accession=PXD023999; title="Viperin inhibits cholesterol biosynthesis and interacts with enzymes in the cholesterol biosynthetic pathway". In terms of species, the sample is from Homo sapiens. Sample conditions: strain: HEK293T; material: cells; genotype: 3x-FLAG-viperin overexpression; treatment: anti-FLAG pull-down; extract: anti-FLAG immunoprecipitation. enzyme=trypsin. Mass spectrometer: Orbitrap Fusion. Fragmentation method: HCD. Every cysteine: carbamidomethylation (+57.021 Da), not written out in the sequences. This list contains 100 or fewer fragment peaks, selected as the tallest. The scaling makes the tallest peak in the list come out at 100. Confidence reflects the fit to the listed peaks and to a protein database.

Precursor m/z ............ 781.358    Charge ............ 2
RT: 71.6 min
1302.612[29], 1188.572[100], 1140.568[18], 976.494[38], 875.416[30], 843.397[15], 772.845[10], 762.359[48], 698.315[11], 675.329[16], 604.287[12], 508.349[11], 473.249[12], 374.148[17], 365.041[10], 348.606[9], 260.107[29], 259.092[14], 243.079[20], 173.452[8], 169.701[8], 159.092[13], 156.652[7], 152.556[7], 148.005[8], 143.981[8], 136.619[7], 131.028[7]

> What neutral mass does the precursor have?
1560.701 Da, obtained as 2 × (m/z − 1.00728).

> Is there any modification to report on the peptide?
Nope.

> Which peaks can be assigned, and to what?
473.249 y4; 604.287 y5; 675.329 y6; 762.359 y7; 976.494 y9; 1188.572 y11; 1302.612 y12; 260.107 b2; 374.148 b3; 243.079 b2-NH3; 772.845 parent-NH3^2+

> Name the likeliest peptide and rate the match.
MQNPDTLSAMSNPR
Confidence: 0.99

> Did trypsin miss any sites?
No missed cleavages.

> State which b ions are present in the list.
b2 and b3.

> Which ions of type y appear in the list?
y4, y5, y6, y7, y9, y11 and y12.

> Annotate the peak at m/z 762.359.
At m/z 762.359 the ion is y7, which denotes the last 7 residues (SAMSNPR), charge 1+.